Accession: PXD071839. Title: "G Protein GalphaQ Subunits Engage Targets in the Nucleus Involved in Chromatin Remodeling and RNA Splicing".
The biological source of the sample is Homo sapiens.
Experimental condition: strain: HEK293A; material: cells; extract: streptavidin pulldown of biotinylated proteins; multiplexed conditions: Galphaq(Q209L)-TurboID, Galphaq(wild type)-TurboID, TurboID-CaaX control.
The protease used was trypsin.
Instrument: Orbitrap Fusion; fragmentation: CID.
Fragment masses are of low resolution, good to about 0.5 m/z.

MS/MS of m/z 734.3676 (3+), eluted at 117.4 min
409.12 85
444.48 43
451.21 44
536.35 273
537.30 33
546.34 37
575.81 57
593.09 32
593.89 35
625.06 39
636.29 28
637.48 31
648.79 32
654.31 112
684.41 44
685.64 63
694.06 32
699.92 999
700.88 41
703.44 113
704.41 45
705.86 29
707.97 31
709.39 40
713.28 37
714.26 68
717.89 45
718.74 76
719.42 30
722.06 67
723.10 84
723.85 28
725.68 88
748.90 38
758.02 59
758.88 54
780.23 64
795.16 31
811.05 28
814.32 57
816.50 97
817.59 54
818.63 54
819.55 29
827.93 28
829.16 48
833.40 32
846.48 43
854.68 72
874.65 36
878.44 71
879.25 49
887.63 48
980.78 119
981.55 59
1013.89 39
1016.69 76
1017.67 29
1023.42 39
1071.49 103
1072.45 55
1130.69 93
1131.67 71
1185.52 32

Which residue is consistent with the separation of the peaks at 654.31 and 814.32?
Peak-to-peak difference 160.01; matches cysteine (C) with carbamidomethylation, residue mass 160.03.

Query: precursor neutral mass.
2200.081 Da, found by subtracting 1.00728 from the m/z and multiplying the difference by 3.

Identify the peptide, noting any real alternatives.
[+304.2071]-VLWLAENPC[+57.0215]C[+57.0215]GTSPHR
How sure: confident, 99%

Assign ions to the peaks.
409.12  y3
536.35  y9 2+
636.29  y6-H2O
654.31  y6
703.44  b3
704.41  b3 isotope
814.32  y7
816.50  b4
817.59  b4 isotope
887.63  b5
1016.69  b6
1017.67  b6 isotope
1071.49  y9
1072.45  y9 isotope
1130.69  b7
1131.67  b7 isotope
1185.52  y10

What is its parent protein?
Cilia- and flagella-associated protein 410 (CFAP410, O43822), residues 91 to 106.

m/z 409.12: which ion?
The peak at m/z 409.12 is assigned to y3, which represents the last 3 residues (PHR), charge 1+.

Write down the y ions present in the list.
y3, y6, y7, y9 and y10.

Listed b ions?
b3, b4, b5, b6 and b7.